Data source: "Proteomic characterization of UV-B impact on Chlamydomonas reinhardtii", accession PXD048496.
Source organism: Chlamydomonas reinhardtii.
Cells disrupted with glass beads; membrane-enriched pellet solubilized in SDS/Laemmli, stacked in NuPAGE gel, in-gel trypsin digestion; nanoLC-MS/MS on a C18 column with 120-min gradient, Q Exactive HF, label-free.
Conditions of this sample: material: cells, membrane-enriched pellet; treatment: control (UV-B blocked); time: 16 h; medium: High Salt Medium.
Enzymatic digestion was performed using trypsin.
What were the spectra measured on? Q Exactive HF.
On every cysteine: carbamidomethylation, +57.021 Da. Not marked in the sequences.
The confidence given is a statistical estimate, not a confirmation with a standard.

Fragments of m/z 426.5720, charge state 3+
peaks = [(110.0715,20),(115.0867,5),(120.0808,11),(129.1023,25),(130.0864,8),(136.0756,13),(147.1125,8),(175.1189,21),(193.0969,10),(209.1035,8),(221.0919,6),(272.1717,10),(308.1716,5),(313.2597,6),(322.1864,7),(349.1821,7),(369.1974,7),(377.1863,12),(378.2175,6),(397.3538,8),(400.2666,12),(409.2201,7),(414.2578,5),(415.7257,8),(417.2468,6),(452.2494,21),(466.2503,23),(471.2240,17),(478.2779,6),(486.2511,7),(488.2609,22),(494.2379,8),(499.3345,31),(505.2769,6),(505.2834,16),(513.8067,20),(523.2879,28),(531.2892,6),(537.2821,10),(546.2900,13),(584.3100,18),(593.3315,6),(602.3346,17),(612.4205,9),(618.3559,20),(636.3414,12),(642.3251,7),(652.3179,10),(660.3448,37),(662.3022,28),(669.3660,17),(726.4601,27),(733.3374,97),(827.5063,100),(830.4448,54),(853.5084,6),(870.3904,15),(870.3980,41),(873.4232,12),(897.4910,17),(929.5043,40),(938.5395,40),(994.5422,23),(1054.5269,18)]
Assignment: KGYVGIHATGFK 0.99
Formula: C60H92N16O15
Precursor error: +1.1 ppm
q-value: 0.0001
Protein match: RNA helicase (CHLRE_17g719000v5, A8JIJ1)
Residues: 32-43
Taxon: Chlamydomonas reinhardtii
Measured neutral mass: 1276.694 Da
Marked peaks:
147.1125 y1
452.2494 y4
523.2879 y5
660.3448 y6
830.4448 y8
415.7257 y8^2
929.5043 y9
349.1821 b3
505.2769 b5
618.3559 b6
378.2175 b7^2
129.1023 y1-18
130.0864 y1-17
642.3251 y6-18
308.1716 internal GIH
322.1864 internal IHA
110.0715 Imm-H
120.0808 Imm-F
136.0756 Imm-Y